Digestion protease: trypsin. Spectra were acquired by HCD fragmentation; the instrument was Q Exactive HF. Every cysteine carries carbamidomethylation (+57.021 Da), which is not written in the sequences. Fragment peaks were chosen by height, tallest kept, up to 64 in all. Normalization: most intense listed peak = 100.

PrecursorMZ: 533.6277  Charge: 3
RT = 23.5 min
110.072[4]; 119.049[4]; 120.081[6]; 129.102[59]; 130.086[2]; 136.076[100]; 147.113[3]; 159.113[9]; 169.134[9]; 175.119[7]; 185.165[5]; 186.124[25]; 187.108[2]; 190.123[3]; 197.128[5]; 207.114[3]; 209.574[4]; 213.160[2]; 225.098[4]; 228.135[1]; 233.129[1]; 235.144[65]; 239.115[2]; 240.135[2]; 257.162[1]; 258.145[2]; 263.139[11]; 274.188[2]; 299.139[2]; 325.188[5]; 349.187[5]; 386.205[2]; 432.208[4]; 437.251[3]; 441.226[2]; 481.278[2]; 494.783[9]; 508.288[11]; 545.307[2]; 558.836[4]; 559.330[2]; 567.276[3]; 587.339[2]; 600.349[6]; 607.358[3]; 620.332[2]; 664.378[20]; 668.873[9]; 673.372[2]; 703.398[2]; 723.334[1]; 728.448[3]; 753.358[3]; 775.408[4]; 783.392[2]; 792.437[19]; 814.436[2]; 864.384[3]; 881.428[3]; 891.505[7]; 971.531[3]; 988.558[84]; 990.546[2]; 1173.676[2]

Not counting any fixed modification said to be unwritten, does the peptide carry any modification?
None.

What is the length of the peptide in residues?
Number of residues: 14.

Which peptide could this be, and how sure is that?
YVYGKPVQGVAYVR
Assignment confidence: 0.99

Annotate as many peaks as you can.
{"136.08": "imm. Y", "169.13": "PV-CO internal", "175.12": "y1", "186.12": "GK internal", "197.13": "PV internal", "228.14": "VQ internal", "235.14": "a2", "257.16": "y2-NH3", "263.14": "b2", "274.19": "y2", "325.19": "PVQ internal", "349.19": "YGK internal", "437.25": "y3", "481.28": "PVQGV internal", "494.78": "y9++", "508.29": "y4", "558.84": "y10++", "587.34": "y11++", "607.36": "y5", "664.38": "y6", "668.87": "y12++", "775.41": "y7-NH3", "792.44": "y7", "891.51": "y8", "971.53": "y9-NH3", "988.56": "y9", "1173.68": "y11"}

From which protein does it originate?
Uncharacterized protein (C4A, A0A452SGC6, Ursus americanus), residues 269 to 282 (not unique: other genes encoding it, 1).